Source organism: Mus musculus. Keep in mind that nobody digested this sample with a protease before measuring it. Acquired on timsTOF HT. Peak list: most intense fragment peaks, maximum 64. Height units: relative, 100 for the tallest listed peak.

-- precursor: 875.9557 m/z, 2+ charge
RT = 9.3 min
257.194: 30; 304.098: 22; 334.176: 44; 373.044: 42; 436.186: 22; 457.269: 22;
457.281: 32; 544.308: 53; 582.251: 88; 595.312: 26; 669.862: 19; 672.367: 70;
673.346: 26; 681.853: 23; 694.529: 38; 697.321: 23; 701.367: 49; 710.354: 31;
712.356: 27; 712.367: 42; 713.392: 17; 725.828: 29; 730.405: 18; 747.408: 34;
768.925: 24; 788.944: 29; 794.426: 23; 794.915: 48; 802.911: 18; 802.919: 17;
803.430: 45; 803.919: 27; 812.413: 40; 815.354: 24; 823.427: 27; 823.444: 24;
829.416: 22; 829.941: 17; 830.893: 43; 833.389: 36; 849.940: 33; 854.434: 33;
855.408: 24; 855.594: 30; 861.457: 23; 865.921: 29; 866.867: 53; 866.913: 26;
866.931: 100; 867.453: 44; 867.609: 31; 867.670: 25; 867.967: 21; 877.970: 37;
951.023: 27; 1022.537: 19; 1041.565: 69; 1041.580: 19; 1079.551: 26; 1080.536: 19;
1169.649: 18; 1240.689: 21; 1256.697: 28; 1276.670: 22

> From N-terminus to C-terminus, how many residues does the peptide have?
16 residues in total.

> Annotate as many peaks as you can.
582.25 y5 | 710.35 y6 +K | 823.43 y7 +L | 1022.54 y9 +AQ | 1079.55 y10 +G | 457.28 b4 | 544.31 b5 +S | 672.37 b6 +Q | 1041.57 b10 | 1169.65 b11 +K | 1256.70 b12 +S | 802.92 b15(2+) +YGQ | 595.31 y11-H2O(2+) | 823.44 y15-H2O(2+) | 712.37 b7-NH3 | 701.37 b13-H2O(2+) | 794.43 b15-NH3(2+) | 867.45 parent-NH3(2+) | 436.19 SYGQ internal

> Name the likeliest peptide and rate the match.
SQLKSQGAQLKSYGQQ, 0.99

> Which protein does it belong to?
Svs2 protein (Semg1, Q3B802), residues 231 to 246 (other genes whose proteins hold it: 1).

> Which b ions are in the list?
b4, b5, b6, b10, b11, b12 and b15.

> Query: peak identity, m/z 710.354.
The ion at m/z 710.354 is y6, corresponding to the last 6 residues (KSYGQQ), charge 1+.

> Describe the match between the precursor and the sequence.
A theoretical m/z of 875.9578 puts the error at -2.3 ppm.